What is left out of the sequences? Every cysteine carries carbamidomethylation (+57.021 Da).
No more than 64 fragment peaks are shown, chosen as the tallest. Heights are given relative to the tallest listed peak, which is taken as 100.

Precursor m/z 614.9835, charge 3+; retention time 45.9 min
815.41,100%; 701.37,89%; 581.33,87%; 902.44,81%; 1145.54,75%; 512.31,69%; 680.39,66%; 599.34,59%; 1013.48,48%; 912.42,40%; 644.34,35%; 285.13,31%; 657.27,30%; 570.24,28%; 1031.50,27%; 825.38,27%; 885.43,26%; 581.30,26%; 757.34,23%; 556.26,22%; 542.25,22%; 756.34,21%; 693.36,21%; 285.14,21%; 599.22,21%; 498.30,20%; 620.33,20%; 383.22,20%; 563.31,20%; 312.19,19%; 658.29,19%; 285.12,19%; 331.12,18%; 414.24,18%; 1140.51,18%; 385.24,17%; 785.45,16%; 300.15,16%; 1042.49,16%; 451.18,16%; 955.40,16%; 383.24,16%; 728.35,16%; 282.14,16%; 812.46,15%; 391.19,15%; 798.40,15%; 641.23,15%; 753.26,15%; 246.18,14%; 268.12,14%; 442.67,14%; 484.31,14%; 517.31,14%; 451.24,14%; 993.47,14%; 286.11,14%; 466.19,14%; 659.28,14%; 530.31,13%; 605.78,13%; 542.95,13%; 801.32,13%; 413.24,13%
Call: TPTIVSVNESNGNFHVK (good)
Modifications: none
Formula: C80H127N23O27
Precursor mass error: +0.8 ppm
Backbone bonds with an ion: 14 of 16
Residues the ladder does not order: P2-T3, V16-K17
Fragment assignments:
- y2, 246.18
- y3, 383.24
- y4, 530.31
- y5, 644.34
- y6, 701.37
- y7, 815.41
- y8, 902.44
- y9, 1031.50
- y10, 1145.54
- y16(3+), 581.30
- b3, 300.15
- b4, 413.24
- b5, 512.31
- b6, 599.34
- b8, 812.46
- y7-NH3, 798.40
- y8-NH3, 885.43
- y9-H2O, 1013.48
- b3-H2O, 282.14
- b6-H2O, 581.33
- b7-H2O, 680.39
- a5, 484.31
- internal NGN, 286.11
- internal PTI, 312.19
- internal PTIVS, 498.30

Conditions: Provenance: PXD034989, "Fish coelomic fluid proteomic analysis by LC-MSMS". Digestion: trypsin. Instrument: timsTOF Pro.